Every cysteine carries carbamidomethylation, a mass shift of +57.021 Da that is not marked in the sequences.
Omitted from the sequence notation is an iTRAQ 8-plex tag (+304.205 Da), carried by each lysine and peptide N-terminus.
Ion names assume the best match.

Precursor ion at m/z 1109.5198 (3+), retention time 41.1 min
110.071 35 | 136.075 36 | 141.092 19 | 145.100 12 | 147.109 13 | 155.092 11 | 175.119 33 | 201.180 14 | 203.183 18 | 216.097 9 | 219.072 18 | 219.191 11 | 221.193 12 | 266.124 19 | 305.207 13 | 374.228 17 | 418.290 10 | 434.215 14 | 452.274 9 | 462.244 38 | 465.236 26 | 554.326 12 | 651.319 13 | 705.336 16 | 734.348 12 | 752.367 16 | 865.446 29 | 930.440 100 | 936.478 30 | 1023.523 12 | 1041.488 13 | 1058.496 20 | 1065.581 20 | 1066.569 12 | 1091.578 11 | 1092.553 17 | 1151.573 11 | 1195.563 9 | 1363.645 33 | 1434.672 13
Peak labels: 175.12 (y1); 462.24 (y3); 705.34 (y6); 930.44 (y9); 1058.50 (y10); 1195.56 (y11); 1363.65 (y13); 1434.67 (y14); 465.24 (b1); 651.32 (b2); 752.37 (b3); 865.45 (b4); 936.48 (b5); 1023.52 (b6); 1151.57 (b7); 1041.49 (y10-NH3); 734.35 (b3-H2O); 216.10 (internal SQ); 266.12 (internal HQ); 434.22 (internal PAHQ); 110.07 (imm. H); 136.08 (imm. Y)
Possible peptides:
- CWTLASQQETGYYAPAHQPGAAGDWTR, 0.99
Molecular formula: C140[13C]7H212N41[15N]O45S | Calculated monoisotopic mass: 3325.5518 Da | Precursor error: -4.3 ppm | Matched intensity: 68% | Cleavages seen: 15 of 26 | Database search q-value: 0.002 | Observed mass: 3325.538 Da | Order not shown by the fragments: Q8-Y13, P15-A16, P19-A21, A22-D24, W25-T26

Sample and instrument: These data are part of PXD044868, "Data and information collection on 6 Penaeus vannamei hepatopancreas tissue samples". Material from Penaeus vannamei was analysed. Conditions of this sample: material: hepatopancreas; treatment: white spot syndrome virus infection; time: 12 h post infection. enzyme=trypsin. Instrument: Q Exactive HF.